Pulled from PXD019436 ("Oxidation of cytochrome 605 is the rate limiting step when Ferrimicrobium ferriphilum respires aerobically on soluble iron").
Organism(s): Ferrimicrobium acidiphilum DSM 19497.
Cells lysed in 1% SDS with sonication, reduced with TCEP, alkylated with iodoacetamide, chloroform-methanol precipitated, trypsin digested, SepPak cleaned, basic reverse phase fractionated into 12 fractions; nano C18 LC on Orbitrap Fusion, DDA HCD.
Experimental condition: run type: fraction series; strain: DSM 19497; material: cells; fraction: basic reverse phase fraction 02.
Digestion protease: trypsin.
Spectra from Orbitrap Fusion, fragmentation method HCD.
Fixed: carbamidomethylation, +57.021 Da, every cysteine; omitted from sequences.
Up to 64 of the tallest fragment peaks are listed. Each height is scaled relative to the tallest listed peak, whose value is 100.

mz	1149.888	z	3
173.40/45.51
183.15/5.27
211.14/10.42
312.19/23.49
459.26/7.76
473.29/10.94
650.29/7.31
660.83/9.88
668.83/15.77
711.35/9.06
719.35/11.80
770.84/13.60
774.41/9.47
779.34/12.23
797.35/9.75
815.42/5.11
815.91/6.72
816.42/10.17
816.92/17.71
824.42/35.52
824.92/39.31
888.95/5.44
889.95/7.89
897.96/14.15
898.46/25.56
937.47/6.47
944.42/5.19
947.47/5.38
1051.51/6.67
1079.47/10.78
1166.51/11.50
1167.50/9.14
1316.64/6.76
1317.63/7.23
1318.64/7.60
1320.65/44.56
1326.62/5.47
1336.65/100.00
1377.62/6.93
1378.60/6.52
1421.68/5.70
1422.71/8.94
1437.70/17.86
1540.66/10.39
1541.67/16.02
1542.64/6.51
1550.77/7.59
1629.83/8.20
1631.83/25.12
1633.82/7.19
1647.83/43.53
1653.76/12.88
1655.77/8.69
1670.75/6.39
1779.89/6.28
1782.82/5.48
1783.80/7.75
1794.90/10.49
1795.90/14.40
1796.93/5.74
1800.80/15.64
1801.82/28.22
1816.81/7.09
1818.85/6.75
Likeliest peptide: no confident match
Observed mass: 3446.642 Da